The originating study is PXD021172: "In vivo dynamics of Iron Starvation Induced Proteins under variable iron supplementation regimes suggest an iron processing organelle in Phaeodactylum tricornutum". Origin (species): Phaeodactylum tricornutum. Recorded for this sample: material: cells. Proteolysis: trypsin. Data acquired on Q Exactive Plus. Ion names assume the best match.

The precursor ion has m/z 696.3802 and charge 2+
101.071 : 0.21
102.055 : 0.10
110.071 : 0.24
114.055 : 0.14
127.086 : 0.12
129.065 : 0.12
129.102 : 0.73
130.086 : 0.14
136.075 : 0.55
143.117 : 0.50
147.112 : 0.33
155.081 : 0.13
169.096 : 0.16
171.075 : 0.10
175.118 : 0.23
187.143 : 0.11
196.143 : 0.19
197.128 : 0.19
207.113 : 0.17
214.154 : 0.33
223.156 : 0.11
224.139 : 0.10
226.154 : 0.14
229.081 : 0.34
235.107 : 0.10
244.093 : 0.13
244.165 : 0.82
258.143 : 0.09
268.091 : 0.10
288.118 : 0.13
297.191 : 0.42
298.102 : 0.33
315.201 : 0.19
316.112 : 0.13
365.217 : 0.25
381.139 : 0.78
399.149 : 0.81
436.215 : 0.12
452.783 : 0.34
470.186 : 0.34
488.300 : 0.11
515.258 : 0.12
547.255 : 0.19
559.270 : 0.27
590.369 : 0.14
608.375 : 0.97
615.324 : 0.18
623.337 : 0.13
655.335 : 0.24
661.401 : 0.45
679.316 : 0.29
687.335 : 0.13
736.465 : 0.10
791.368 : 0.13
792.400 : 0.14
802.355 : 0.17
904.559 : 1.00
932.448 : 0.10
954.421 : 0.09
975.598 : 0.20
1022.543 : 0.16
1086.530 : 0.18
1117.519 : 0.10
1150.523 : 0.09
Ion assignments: y1+ +K = 147.11, y2+ +P = 244.17, y3+ +A = 315.20, y6+ +PPV = 608.38, y7+ +K = 736.47, y9+ +PA = 904.56, y9++ = 452.78, y10+ +A = 975.60, y10++ = 488.30, b1+ +(+42.01)-A = 114.06, b2+ +D = 229.08, b3+ +S = 316.11, y1-H2O+ = 129.10, y1-NH3+ = 130.09, y2-H2O+ = 226.15, y3-H2O+ = 297.19, b3-H2O+ = 298.10, b4-H2O+ = 399.15, b5-H2O+ = 470.19, a3+ = 288.12, int. AP = 169.10, int. PV = 197.13, int. PPVA = 365.22
Plausible peptides:
1. (+42.01)-ADSTAPAKPPVAPK - 99%
Modified residues: acetylation on the N-terminus
Elemental formula: C62H102N16O20
Monoisotopic mass: 1390.7456 Da
Mass error: +0.2 ppm
Bond coverage: 10 of 13
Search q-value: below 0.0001
Source protein: 26S proteasome regulatory subunit Rpn7 N-terminal domain-containing protein (PTTT1_LOCUS26350, A0A8J9X5J5)
Protein positions: 2-15
Taxon: Phaeodactylum tricornutum
Neutral mass: 1390.746 Da
Stretches of unproven order: P6-A7, P9-V11